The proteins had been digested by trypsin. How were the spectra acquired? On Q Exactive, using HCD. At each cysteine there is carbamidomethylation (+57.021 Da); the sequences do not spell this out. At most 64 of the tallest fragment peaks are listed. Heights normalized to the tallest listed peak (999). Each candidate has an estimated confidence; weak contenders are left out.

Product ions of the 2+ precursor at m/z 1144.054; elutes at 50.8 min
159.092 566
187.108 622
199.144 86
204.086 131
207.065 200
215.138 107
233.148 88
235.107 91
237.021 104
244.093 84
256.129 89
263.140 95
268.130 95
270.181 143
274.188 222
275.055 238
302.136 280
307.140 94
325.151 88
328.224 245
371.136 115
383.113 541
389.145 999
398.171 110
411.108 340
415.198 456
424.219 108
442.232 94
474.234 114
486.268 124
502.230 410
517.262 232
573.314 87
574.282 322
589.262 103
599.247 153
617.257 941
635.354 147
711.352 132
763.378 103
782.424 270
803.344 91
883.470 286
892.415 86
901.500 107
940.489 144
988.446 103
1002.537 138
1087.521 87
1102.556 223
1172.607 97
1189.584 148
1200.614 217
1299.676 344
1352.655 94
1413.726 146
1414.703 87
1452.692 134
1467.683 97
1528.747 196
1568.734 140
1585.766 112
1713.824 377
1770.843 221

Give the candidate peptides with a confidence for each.
IVGVEHFTGPYVNDGQGPTSVN
Conf.: 0.99

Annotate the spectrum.
1713.824 [b16], 1299.676 [b12], 574.282 [y6], 883.470 [b8], 302.136 [y3-NH3], 782.424 [b7], 517.262 [y5], 1770.843 [b17], 1200.614 [b11], 1528.747 [b14], 635.354 [b6], 1413.726 [b13], 940.489 [b9], 270.181 [b3], 1568.734 [b15-NH3], 474.234 [internal PYVN], 1585.766 [b15], 988.446 [y10], 589.262 [internal PYVND], 1172.607 [a11], 256.129 [internal TGP], 1087.521 [y11]

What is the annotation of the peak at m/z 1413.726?
m/z 1413.726 is assigned as b13, that is, the first 13 residues (IVGVEHFTGPYVN), charge 1+.

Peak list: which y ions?
y5, y6, y10 and y11.

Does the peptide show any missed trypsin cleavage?
None present.

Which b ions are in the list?
b3, b6, b7, b8, b9, b11, b12, b13, b14, b15, b16 and b17.